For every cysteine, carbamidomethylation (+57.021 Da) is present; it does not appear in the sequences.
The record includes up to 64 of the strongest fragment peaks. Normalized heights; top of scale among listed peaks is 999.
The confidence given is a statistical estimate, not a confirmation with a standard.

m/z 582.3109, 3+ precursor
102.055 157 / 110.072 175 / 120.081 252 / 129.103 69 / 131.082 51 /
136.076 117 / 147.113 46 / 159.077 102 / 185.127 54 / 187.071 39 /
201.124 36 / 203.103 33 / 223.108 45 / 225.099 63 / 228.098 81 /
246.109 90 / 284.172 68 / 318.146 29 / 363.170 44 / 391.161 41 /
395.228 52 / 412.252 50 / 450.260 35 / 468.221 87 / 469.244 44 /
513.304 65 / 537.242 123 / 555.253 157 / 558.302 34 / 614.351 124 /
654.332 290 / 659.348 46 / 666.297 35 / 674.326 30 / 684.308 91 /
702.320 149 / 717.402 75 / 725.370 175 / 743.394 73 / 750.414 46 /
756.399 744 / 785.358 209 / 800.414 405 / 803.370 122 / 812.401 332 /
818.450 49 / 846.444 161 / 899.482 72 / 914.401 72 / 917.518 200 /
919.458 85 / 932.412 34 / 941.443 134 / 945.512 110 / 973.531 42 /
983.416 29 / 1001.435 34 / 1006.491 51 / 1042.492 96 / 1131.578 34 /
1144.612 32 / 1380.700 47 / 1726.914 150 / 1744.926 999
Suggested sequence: R[+10.0083]IDK[+8.0142]GEEVGETTVQR[+10.0083] (99%)
Modifications: a heavy SILAC label on R1, a heavy SILAC label on K4 and a heavy SILAC label on R15
Precursor error: -0.1 ppm
Share of listed intensity explained: 35%
Cleavages seen: 9 of 14
Observed mass: 1743.911 Da
Assigned peaks: [(185.127, "y1 +R[+10.0083]"), (412.252, "y3 +VQ"), (513.304, "y4 +T"), (614.351, "y5 +T"), (743.394, "y6 +E"), (800.414, "y7 +G"), (899.482, "y8 +V"), (395.228, "b3 +R[+10.0083]ID"), (717.402, "b6 +K[+8.0142]GE"), (846.444, "b7 +E"), (945.512, "b8 +V"), (1131.578, "b10 +GE"), (818.450, "a7"), (917.518, "a8"), (1744.926, "p"), (102.055, "E immonium")]

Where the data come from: Species of origin: Gallus gallus. Conditions of this sample: material: mitotic chromosome scaffold; silac mix: SMC2 on versus SMC2 off. Protease for the digest: trypsin. The instrument used was LTQ Orbitrap Velos.